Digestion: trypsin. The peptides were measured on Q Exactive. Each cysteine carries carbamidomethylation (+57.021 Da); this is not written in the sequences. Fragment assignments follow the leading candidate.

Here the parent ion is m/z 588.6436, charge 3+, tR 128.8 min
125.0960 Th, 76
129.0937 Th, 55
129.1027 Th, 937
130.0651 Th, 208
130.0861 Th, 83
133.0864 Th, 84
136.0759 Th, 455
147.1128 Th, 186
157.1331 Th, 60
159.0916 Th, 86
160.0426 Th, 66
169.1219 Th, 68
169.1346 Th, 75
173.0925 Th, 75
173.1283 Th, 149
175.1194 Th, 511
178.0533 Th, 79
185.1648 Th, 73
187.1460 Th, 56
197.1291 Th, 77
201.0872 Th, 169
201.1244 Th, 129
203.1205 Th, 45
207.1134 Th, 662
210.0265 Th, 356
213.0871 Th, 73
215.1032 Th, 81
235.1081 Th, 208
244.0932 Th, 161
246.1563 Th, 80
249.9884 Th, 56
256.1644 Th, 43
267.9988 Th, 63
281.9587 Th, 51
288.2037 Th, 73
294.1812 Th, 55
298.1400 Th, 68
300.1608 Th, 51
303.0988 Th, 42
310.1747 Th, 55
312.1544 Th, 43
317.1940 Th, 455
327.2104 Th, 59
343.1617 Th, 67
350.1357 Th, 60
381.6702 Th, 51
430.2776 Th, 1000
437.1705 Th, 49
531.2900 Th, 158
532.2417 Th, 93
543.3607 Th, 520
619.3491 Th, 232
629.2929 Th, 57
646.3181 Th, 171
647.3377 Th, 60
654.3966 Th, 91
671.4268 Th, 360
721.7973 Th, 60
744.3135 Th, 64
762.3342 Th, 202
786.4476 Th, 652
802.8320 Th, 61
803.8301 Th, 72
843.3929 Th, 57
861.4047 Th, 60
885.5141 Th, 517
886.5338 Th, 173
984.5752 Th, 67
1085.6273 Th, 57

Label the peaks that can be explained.
430.2776 → y4
207.1134 → a2
786.4476 → y7
543.3607 → y5
885.5141 → y8
175.1194 → y1
317.1940 → y3
671.4268 → y6
235.1081 → b2
762.3342 → b7-H2O
244.0932 → internal DQ
173.1283 → internal SL-CO
201.1244 → internal SL
532.2417 → b5-H2O
654.3966 → y6-NH3
215.1032 → internal VD
246.1563 → y2
343.1617 → internal VDQ
984.5752 → y9
861.4047 → b8-H2O
350.1357 → b3
1085.6273 → y10
437.1705 → b4
256.1644 → internal IAA

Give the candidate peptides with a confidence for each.
SFDSLETVVDQIIAAR
Estimated confidence: near certain
Other candidates: none